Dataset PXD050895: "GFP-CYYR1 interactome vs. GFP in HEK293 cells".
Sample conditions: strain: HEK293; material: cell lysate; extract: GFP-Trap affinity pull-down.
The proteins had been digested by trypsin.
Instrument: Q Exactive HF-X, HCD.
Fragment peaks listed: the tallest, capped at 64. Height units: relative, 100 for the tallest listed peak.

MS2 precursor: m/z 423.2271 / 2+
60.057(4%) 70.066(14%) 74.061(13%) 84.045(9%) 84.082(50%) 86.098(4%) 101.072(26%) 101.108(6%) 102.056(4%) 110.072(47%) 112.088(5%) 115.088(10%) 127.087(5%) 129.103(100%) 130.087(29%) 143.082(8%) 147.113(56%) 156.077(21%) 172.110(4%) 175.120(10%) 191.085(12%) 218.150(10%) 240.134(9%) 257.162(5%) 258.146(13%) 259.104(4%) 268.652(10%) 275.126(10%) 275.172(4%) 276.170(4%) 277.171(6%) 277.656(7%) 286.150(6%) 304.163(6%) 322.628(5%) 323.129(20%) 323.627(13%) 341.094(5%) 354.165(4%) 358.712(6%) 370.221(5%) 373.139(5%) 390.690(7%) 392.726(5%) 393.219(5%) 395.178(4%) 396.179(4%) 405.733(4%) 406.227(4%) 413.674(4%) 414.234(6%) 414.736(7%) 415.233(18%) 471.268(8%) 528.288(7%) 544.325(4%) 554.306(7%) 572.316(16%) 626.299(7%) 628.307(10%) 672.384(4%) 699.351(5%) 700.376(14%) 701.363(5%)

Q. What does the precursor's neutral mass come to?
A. In daltons, 844.440, from (m/z − 1.00728) × 2.

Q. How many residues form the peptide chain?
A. Residue count: 8.

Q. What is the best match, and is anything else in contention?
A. AAAREEAK
Confidence in the match: 95%

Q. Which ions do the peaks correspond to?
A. 147.113 is y1, 218.150 is y2, 143.082 is b2, 370.221 is b4, 628.307 is b6, 699.351 is b7, 129.103 is y1-H2O, 130.087 is y1-NH3, 115.088 is a2, 84.045 is immonium E-H2O, 84.082 is immonium K-NH3, 101.108 is immonium K, 102.056 is immonium E, 112.088 is immonium R-NH3